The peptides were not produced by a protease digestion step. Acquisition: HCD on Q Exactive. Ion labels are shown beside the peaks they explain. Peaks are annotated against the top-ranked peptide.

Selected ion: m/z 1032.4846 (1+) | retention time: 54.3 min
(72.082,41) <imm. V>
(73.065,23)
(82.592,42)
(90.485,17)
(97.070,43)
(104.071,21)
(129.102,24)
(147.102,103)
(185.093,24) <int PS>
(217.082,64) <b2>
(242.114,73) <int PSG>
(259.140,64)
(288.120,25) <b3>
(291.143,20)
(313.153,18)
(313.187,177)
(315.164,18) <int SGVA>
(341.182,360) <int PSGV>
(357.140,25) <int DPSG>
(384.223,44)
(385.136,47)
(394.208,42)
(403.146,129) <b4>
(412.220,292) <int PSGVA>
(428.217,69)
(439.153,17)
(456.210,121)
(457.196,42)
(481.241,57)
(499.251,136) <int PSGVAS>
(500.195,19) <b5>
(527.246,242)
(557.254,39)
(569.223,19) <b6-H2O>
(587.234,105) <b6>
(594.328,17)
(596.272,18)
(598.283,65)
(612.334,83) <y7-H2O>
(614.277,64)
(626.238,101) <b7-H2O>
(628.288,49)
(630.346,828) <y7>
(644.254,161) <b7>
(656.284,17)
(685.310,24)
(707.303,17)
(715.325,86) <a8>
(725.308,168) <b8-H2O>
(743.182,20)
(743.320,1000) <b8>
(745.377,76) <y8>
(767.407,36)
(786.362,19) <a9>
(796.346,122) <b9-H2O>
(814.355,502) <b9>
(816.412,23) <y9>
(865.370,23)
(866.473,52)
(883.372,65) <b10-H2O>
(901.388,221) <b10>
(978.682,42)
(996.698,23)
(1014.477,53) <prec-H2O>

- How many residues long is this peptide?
  It has 11 residues.

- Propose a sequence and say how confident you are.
  SEADPSGVASI (0.99)

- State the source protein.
  Apoptosis regulatory protein Siva (SIVA1, O15304), residues 102 to 112.

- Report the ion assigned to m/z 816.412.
  Ion y9 is the peak at m/z 816.412: the last 9 residues (ADPSGVASI), charge 1+.

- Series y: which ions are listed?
  y7, y8 and y9.